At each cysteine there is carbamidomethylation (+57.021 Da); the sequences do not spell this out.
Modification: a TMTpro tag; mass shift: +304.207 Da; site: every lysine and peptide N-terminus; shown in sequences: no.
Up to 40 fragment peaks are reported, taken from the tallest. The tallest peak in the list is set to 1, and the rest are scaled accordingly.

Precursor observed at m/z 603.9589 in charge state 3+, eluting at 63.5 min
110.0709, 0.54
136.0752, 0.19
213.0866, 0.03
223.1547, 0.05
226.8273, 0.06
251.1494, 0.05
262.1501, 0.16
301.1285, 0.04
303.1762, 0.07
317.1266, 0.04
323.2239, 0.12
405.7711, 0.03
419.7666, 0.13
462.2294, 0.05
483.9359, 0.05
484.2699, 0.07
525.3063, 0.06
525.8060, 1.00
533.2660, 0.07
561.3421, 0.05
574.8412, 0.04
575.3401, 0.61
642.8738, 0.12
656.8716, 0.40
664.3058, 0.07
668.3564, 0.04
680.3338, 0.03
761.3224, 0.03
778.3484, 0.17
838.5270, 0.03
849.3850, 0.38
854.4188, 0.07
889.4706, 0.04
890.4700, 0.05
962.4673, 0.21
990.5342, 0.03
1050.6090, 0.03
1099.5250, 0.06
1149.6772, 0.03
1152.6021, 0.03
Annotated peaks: y2 +QR 303.1762; y5 +VYD 680.3338; b3 +AYE 668.3564; b5 +AD 854.4188; imm(Y) 136.0752
Peptide call: AYEADFEVYDQR - probable, 90%
Elemental formula: C75[13C]7H117N17[15N]2O27
Mass error: +0.4 ppm
Explained intensity: 8%
Cleavages seen: 4 of 11
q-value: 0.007
Species: Bdellovibrio bacteriovorus
Precursor neutral mass: 1808.855 Da
Residues whose order the peaks leave open: A1-E3, A4-D5, F6-E7, V8-D10, Q11-R12

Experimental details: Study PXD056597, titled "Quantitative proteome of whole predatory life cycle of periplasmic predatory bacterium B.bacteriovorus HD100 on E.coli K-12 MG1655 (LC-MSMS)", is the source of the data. The sample material stems from Bdellovibrio bacteriovorus HD100. enzyme=trypsin. Tandem mass spectra were obtained on Orbitrap Fusion Lumos.